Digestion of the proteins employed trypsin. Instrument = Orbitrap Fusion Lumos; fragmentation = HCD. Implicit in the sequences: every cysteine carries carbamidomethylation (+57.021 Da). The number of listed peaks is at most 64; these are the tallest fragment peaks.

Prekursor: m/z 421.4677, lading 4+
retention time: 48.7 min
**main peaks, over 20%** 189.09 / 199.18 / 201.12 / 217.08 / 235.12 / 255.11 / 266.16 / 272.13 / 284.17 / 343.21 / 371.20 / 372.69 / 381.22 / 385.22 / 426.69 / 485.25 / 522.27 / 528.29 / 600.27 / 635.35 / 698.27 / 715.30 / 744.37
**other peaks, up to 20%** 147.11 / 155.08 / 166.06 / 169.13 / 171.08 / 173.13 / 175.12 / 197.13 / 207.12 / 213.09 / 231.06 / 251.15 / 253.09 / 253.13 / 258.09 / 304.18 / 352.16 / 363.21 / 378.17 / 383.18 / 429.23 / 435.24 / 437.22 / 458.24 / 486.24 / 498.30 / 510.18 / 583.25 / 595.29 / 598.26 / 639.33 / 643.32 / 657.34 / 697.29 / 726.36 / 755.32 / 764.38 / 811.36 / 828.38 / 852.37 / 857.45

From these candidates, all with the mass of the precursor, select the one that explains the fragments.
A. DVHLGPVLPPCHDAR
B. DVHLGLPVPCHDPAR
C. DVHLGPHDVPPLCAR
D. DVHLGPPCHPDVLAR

Answer: B
In terms of matched b and y ions, the counts are 7 for A, 11 for B, 4 for C and 3 for D.

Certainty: almost certain
Assigned peaks:
- 175.12: y1
- 343.21: y3
- 352.16: b3
- 378.17: y6²⁺
- 426.69: y7²⁺
- 458.24: y4
- 522.27: b5
- 595.29: y5
- 635.35: b6
- 726.36: y13-NH3²⁺
- 755.32: y6
- 852.37: y7
Looks chimeric with: DRVNDDLISEFPHK (4+), giving y1 147.11, b2 272.13, y2 284.17, b3 371.20, y3 381.22, b4 485.25, y4 528.29, b5 600.27, y5 657.34, b6 715.30, y6 744.37, b7 828.38, y7 857.45